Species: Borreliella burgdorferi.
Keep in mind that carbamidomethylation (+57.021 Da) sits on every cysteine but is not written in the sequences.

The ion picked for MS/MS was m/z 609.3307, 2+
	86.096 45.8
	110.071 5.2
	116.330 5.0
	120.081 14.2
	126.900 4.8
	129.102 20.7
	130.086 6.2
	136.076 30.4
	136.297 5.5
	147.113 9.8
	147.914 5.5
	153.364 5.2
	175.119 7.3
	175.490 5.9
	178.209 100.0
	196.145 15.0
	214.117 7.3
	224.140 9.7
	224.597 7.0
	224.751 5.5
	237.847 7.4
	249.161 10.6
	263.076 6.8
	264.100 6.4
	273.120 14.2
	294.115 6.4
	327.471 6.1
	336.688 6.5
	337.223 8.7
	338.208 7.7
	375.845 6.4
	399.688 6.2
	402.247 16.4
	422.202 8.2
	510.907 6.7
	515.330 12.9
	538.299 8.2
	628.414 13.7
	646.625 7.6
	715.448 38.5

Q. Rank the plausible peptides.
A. [-18.0106]-EDYLSLILNR, 99%

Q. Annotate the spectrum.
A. 175.12 is y1, 402.25 is y3, 515.33 is y4, 628.41 is y5, 715.45 is y6, 86.10 is Imm-L/I, 136.08 is Imm-Y

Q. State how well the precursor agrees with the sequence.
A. Compared with the calculated m/z (609.3299), the error amounts to +1.4 ppm.